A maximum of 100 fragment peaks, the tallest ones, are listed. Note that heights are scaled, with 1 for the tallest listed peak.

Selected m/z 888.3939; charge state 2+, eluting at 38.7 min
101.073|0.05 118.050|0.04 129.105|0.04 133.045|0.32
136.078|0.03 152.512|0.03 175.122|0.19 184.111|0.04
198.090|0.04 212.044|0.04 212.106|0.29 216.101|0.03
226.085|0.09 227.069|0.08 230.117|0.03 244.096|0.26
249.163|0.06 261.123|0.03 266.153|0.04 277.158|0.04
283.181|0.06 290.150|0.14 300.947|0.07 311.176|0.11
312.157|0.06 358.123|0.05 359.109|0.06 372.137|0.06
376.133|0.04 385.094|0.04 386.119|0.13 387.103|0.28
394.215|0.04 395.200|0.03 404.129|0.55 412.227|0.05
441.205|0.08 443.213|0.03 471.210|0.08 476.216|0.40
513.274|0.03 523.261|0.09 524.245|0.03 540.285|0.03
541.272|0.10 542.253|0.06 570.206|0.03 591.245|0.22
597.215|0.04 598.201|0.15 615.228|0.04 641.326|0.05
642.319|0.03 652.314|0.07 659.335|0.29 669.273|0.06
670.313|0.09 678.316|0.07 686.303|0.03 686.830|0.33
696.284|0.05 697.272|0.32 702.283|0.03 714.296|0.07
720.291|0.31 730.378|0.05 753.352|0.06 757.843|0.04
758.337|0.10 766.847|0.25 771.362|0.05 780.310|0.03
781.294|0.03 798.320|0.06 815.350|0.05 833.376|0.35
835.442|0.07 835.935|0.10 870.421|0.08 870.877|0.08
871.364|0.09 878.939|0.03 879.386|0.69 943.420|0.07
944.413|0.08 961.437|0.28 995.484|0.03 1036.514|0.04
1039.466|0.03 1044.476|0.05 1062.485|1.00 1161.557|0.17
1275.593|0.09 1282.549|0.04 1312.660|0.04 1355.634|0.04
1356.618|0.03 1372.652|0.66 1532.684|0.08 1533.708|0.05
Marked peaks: 175.12: y1, 290.15: y2, 476.22: y4, 591.25: y5, 720.29: y6, 833.38: y7, 961.44: y8, 1062.49: y9, 1161.56: y10, 1275.59: y11, 1372.65: y12, 686.83: y12(2+), 1532.68: y13, 766.85: y13(2+), 244.10: b2, 404.13: b3, 615.23: b5, 714.30: b6, 815.35: b7, 702.28: y6-H2O, 943.42: y8-H2O, 944.41: y8-NH3, 1044.48: y9-H2O, 1355.63: y12-NH3, 678.32: y12-NH3(2+), 757.84: y13-H2O(2+), 758.34: y13-NH3(2+), 226.09: b2-H2O, 227.07: b2-NH3, 386.12: b3-H2O, 387.10: b3-NH3, 597.22: b5-H2O, 598.20: b5-NH3, 696.28: b6-H2O, 697.27: b6-NH3, 798.32: b7-NH3, 1039.47: b9-NH3, 1282.55: b11-H2O, 101.07: a1, 216.10: a2, 376.13: a3, 686.30: a6, 879.39: parent-H2O(2+), 184.11: internal PN-CO, 212.11: internal PN, 230.12: internal TQ, 311.18: internal PNV, 372.14: internal C[Carbamidomethyl]PN, 412.23: internal PNVT, 471.21: internal C[Carbamidomethyl]PNV, 540.29: internal PNVTQ, 133.05: immonium C(cam)
Best match: QDC[Carbamidomethyl]PNVTQLEDGEDR 99%
PTMs: carbamidomethylation on C3 | Chemical formula: C69H110N22O31S | Theoretical neutral mass: 1774.7428 Da | Precursor error: +17.1 ppm | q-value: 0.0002 | From protein: GTP pyrophosphokinase (rsh, A0A1D2KV69) | Organism: Brochothrix thermosphacta | Measured neutral mass: 1774.773 Da

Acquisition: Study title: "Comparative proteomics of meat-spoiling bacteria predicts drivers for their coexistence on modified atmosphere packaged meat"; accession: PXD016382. The sample was digested using trypsin. Which instrument and fragmentation? Q Exactive HF-X and HCD.